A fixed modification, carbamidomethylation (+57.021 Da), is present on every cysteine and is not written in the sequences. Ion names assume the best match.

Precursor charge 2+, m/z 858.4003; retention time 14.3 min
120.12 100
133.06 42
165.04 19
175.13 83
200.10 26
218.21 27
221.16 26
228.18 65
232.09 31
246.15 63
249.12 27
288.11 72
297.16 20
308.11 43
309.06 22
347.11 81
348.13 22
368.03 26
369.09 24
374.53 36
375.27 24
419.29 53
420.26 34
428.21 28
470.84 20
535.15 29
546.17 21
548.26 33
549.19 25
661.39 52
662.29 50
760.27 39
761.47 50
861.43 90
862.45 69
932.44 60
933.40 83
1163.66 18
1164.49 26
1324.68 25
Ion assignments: 120.12 = immonium F; 175.13 = y1; 218.21 = a3; 228.18 = b3-H2O; 246.15 = b3; 288.11 = y2; 375.27 = b4-H2O; 419.29 = y3; 535.15 = b5-H2O; 548.26 = y4; 661.39 = y5; 760.27 = y6; 861.43 = y7; 932.44 = y8; 1163.66 = y10
Peptide matches:
1. SGTFCACATVLEMIR	near certain, 99%
Modified residues: only the fixed ones
Precursor mass error: +1.1 ppm
Explained intensity: 48%
Bonds covered: 10 of 14
Precursor neutral mass: 1714.786 Da
Residues the ladder does not order: S1-T3, F4-C5, A6-C7

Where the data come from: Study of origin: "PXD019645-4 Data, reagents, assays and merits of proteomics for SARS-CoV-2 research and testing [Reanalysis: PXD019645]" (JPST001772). The peptides come from proteins digested with trypsin. The instrument in this experiment was Orbitrap Fusion Lumos. Fragment m/z values are accurate only to about 0.5.